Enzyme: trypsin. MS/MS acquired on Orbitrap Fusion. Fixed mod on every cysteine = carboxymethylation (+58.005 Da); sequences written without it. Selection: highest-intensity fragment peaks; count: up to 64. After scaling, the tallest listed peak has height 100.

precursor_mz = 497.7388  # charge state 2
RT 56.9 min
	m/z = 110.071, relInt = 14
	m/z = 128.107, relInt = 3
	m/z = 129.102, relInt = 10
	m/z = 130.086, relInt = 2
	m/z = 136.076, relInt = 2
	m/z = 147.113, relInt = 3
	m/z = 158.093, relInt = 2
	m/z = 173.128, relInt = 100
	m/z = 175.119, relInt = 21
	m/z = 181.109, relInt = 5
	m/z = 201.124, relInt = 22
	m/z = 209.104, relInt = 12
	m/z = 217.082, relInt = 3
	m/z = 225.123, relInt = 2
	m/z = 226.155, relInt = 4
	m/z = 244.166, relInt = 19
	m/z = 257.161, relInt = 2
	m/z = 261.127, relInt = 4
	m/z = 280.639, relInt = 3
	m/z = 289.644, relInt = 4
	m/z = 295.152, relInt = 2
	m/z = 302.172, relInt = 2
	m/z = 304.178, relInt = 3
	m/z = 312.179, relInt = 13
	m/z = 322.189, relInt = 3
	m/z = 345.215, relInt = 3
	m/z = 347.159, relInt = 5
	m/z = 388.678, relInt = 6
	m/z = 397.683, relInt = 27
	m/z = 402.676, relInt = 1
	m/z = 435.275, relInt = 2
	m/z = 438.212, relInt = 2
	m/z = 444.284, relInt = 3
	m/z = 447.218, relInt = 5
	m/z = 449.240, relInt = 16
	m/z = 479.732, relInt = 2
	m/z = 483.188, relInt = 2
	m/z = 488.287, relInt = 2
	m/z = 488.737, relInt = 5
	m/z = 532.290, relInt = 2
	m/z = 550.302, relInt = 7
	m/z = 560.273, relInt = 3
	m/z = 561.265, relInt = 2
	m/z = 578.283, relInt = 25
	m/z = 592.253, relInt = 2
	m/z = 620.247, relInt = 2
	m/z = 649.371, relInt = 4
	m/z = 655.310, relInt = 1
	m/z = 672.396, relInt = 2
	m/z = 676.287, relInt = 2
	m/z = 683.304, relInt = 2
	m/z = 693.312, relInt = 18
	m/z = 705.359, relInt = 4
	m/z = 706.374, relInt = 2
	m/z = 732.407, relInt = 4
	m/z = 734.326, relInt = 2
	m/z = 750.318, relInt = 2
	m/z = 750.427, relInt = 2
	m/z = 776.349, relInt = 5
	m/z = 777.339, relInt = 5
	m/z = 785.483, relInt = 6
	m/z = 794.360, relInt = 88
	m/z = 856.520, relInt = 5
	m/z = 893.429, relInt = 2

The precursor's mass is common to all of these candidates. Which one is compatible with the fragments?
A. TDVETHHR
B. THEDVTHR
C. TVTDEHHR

C fits best. The number of matched b and y ions is 7 for A, 6 for B and 14 for C.

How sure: almost certain
Assignments: immonium H = 110.071; y1-NH3 = 158.093; a2 = 173.128; y1 = 175.119; b2 = 201.124; int(TD) = 217.082; y4-H2O++ = 280.639; y4++ = 289.644; y2-NH3 = 295.152; b3 = 302.172; y2 = 312.179; y5++ = 347.159; y6-H2O++ = 388.678; y6++ = 397.683; y7-H2O++ = 438.212; y7++ = 447.218; y3 = 449.240; int(TDEH) = 483.188; prec-H2O++ = 488.737; y4-H2O = 560.273; y4 = 578.283; a6 = 655.310; y5-NH3 = 676.287; b6 = 683.304; y5 = 693.312; y6-H2O = 776.349; y6-NH3 = 777.339; y6 = 794.360; y7 = 893.429